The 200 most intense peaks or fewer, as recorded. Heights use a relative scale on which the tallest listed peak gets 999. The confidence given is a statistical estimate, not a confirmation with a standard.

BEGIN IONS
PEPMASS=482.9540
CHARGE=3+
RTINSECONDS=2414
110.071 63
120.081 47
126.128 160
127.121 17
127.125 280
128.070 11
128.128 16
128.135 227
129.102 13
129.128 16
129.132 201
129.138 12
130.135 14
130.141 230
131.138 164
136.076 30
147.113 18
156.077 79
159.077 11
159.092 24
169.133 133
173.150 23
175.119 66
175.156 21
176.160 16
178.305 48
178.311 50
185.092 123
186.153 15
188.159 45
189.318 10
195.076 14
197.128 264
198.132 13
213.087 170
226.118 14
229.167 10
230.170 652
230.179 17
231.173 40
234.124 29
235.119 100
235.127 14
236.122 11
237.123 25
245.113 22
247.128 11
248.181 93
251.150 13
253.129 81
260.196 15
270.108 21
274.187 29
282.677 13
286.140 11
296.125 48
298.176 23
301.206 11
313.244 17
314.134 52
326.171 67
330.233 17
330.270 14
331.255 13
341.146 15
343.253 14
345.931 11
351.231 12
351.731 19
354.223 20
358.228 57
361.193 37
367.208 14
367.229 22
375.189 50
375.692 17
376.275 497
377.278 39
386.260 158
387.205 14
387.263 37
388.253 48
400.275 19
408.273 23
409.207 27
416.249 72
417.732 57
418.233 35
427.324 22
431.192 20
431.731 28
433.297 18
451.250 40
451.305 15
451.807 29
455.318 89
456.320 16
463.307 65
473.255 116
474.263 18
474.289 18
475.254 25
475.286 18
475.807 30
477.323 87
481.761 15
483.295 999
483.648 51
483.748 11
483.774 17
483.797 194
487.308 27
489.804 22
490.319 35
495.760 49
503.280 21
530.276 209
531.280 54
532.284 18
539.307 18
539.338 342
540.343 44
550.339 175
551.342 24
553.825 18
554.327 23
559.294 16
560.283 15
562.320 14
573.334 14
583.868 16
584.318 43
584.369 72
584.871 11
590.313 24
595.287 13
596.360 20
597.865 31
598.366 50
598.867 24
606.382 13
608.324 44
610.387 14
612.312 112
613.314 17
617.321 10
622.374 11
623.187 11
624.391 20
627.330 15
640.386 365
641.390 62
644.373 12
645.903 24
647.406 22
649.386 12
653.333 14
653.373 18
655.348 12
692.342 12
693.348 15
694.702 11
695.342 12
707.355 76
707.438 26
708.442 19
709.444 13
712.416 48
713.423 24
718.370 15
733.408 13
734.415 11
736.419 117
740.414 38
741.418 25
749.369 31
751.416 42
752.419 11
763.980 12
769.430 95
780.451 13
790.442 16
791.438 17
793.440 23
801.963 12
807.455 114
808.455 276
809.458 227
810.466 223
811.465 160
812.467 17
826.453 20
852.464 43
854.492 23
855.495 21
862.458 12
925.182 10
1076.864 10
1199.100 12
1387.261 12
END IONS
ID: (+229.16)-QDGPLPK(+229.16)PH, 70%
Measured neutral mass: 1445.840 Da
Fragment assignments:
110.07 → immonium H
126.13 → reporter
127.12 → reporter
127.13 → reporter
128.13 → reporter
128.14 → reporter
129.13 → reporter
129.13 → reporter
129.14 → reporter
130.14 → reporter
130.14 → reporter
131.14 → reporter
156.08 → y1+
230.17 → tag ion
231.17 → tag ion isotope
235.12 → y2-H2O+
236.12 → y2-H2O+ isotope
253.13 → y2+
330.23 → a1+
354.22 → y4++
358.23 → b1+
473.26 → b2+
474.26 → b2+ isotope
530.28 → b3+
531.28 → b3+ isotope
532.28 → b3+ 2nd isotope
597.87 → b7++
610.39 → y3+
627.33 → b4+
707.44 → y4+
708.44 → y4+ isotope
709.44 → y4+ 2nd isotope
712.42 → a5+
713.42 → a5+ isotope
740.41 → b5+
741.42 → b5+ isotope

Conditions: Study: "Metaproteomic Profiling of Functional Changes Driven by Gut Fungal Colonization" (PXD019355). The sample comes from Mus musculus. Sample conditions: material: jejunal tissue. Enzyme used for proteolysis: trypsin. MS/MS on Orbitrap Fusion Lumos, fragmentation by HCD.